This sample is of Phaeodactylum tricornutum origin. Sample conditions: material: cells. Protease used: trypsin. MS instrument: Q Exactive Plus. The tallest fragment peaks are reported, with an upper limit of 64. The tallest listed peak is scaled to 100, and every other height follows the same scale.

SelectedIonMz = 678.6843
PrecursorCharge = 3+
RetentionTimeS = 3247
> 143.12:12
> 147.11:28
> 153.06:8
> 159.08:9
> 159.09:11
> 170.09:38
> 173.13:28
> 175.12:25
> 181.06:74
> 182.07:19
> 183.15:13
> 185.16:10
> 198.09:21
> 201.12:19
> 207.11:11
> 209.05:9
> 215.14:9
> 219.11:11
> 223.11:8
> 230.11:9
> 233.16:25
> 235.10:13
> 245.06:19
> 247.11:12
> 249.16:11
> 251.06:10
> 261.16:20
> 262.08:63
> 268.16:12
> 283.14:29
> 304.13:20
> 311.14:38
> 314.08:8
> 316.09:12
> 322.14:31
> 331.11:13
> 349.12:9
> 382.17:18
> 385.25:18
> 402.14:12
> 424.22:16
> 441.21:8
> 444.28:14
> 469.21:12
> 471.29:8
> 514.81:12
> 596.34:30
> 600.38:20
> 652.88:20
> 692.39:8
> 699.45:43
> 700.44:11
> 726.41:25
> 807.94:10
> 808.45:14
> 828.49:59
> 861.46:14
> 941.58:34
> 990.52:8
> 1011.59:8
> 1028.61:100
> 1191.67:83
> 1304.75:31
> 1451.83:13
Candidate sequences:
#1 NM[Oxidation]SAYFLYSIEVRPTVK: firm
Modified residues: oxidation on M2
Elemental formula: C93H144N22O27S
Calculated mass: 2033.0292 Da
Bond coverage: 13 of 16
Source protein: HMG box domain-containing protein (PTTT1_LOCUS4182, A0A8J9TDQ7)
Protein's organism: Phaeodactylum tricornutum
Residues whose order the peaks leave open: N1-M2, P14-V16
Explained peaks: 147.11: y1 | 159.08: internal SA | 173.13: internal SI-28 | 198.09: b2-64 | 201.12: internal SI | 207.11: internal AY-28 | 233.16: internal FL-28 | 235.10: internal AY | 245.06: b2-17 | 261.16: internal FL | 262.08: b2 | 283.14: internal YF-28 | 304.13: internal SAY-18 | 311.14: internal YF | 322.14: internal SAY | 331.11: b3-18 | 349.12: b3 | 382.17: internal AYF | 402.14: b4-18 | 424.22: internal YFL | 444.28: y4 | 469.21: internal SAYF | 471.29: y8^2 | 514.81: y9^2 | 596.34: y10^2 | 600.38: y5 | 652.88: y11^2 | 699.45: y6 | 726.41: y12^2 | 807.94: y13^2 | 828.49: y7 | 941.58: y8 | 1028.61: y9 | 1191.67: y10 | 1304.75: y11 | 1451.83: y12